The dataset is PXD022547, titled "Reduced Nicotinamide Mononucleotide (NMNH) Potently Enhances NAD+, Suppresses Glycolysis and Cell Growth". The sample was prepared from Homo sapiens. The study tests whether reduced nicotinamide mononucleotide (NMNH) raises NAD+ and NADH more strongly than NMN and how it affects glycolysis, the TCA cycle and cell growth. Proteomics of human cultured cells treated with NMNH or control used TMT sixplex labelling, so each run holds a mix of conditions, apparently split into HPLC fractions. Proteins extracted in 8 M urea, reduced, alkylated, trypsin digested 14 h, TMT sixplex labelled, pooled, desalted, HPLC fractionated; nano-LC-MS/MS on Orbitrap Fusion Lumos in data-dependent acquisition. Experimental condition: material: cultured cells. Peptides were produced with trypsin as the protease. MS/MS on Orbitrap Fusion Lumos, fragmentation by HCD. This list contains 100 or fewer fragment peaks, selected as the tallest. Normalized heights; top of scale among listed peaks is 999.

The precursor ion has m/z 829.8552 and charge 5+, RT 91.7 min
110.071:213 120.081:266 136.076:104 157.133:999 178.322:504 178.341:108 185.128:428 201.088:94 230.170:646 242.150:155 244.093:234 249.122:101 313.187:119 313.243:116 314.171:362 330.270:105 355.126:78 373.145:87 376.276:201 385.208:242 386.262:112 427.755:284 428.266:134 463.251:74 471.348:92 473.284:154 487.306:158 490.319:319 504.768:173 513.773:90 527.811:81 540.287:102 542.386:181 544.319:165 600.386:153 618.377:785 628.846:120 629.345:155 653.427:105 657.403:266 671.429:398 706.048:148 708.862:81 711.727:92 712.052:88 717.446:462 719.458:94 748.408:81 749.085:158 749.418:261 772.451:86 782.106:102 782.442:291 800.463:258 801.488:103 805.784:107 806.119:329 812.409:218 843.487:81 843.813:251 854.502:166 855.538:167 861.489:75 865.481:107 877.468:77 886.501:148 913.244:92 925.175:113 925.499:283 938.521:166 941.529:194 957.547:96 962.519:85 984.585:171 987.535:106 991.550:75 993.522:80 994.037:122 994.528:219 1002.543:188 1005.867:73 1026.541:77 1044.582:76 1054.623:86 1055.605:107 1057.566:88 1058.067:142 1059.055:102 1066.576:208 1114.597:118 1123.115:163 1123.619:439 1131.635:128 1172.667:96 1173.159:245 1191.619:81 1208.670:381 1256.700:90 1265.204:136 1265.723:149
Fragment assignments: 110.071 is immonium H | 120.081 is immonium F | 157.133 is a2 | 185.128 is b2 | 201.088 is int. EA | 230.170 is whole tag | 242.150 is int. LQ | 244.093 is int. NE | 313.187 is int. GALA | 314.171 is b3 | 376.276 is y1 | 385.208 is b4 | 427.755 is y5(2+) | 471.348 is int. LK[TMT6plex] | 473.284 is y2-NH3 | 487.306 is int. K[TMT6plex]E | 490.319 is y2 | 527.811 is y7(2+) | 542.386 is int. ALK[TMT6plex] | 618.377 is y3 | 628.846 is y9(2+) | 629.345 is y9(2+) M+1 | 671.429 is int. EALK[TMT6plex] | 717.446 is y4 | 749.085 is y15(3+) | 749.418 is y15(3+) M+1 | 782.106 is y16(3+) | 805.784 is y17(3+) | 843.487 is y18(3+) | 854.502 is y5 | 855.538 is b6 | 938.521 is y12(2+) | 941.529 is y6 | 984.585 is b7 | 994.037 is y13-NH3(2+) | 1002.543 is y13(2+) | 1054.623 is y7 | 1057.566 is y14-H2O(2+) | 1058.067 is y14-NH3(2+) | 1066.576 is y14(2+) | 1114.597 is y15-NH3(2+) | 1123.115 is y15(2+) | 1172.667 is y16(2+) | 1173.159 is y16(2+) M+1
Ranking:
1. AIEALK[TMT6plex]EFNEDGALAVLQQFK[TMT6plex]DSDLSHVQNK[TMT6plex]: 0.99
PTMs: a TMT 6/10/11-plex tag on K6, a TMT 6/10/11-plex tag on K21 and a TMT 6/10/11-plex tag on K31
Elemental formula: C176[13C]12H301N44[15N]3O57
Monoisotopic mass: 4144.2413 Da
Mass error: -0.4 ppm
Bonds covered: 20 of 30
From protein: Heterogeneous nuclear ribonucleoprotein Q (SYNCRIP, O60506)
Position in protein: 61-91
Neutral mass: 4144.240 Da
Residues the ladder does not order: A1-I2, L5-K6, F8-A13, F20-D22, S23-D24